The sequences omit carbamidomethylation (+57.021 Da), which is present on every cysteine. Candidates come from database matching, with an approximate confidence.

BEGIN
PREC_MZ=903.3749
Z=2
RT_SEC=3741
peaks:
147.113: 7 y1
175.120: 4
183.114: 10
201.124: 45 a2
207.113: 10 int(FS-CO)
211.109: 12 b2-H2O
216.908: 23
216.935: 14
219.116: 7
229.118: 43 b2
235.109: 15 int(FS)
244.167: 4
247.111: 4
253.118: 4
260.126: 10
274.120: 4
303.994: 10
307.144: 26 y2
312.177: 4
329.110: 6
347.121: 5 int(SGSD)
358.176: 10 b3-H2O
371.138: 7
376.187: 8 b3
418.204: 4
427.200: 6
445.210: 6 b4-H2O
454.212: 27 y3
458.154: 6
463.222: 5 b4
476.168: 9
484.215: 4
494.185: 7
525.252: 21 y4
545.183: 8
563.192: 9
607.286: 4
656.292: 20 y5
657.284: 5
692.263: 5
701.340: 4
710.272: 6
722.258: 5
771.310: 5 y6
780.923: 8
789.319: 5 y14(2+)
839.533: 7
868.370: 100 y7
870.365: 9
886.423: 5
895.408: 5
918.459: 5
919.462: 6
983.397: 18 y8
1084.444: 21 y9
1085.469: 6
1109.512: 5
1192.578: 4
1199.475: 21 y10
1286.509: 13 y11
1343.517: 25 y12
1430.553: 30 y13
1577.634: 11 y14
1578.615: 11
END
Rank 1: EVFSGSDTDPDMAFCK
How sure: firm
Modifications: only the fixed ones | Molecular formula: C76H112N18O29S2 | Theoretical neutral mass: 1804.7284 Da | Error: +3.8 ppm | Share of listed intensity explained: 66% | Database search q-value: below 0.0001 | Protein's organism: Bos taurus | Measured neutral mass: 1804.735 Da

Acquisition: Species sampled: Bos taurus. Sample conditions: material: testes parenchyma. Digestion was done with trypsin. The peptide ions were fragmented by HCD; the mass spectrometer was Q Exactive.